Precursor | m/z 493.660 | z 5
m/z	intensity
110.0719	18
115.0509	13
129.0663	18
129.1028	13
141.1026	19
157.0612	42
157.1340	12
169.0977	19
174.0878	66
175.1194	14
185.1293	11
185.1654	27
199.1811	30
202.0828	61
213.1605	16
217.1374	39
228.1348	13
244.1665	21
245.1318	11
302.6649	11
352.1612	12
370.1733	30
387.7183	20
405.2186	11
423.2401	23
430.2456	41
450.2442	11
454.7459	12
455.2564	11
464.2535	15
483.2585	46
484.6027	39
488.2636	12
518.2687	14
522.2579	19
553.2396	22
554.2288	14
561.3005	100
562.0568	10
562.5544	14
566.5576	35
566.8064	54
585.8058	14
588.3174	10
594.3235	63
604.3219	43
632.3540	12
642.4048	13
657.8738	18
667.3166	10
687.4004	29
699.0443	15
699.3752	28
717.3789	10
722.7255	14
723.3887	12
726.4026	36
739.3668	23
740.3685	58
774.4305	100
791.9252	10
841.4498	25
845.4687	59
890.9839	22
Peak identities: y2 +PK 244.17, y6 687.40, y7 +S 774.43, y7++ 387.72, y8 +A 845.47, y8++ 423.24, y12++ 657.87, y13++ +H 726.40, y13+++ 484.60, y15++ +TE 841.45, y15+++ 561.30, y16++ +V 890.98, y16+++ 594.32, y19+++ +SNI 699.04, y20+++ +A 722.73, b2 +NS 202.08, b4 +PA 370.17, y1-H2O 129.10, b4-H2O 352.16, b6-H2O 553.24, b6-NH3 554.23, a2 174.09, PA-CO internal 141.10, LA-CO internal 157.13, PA internal 169.10, LA internal 185.13, IV-CO internal 185.17, IV internal 213.16, NI internal 228.13, PASNI internal 483.26, H immonium 110.07, y19+++ isotope 699.38
Candidate: NSPASNIVTEHKNNLASGMRVPK (99%)
PTMs: none | Calculated monoisotopic mass: 2463.2652 Da | Matched intensity: 61% | Bonds covered: 11 of 22 | Source protein: Gametocyte-specific factor 1 (GTSF1, Q8WW33) | Residues the ladder does not order: N1-S2, S5-I7, T9-E10, K12-L15, G18-V21, P22-K23

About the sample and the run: The sample material stems from Homo sapiens. Peptides were fragmented with HCD.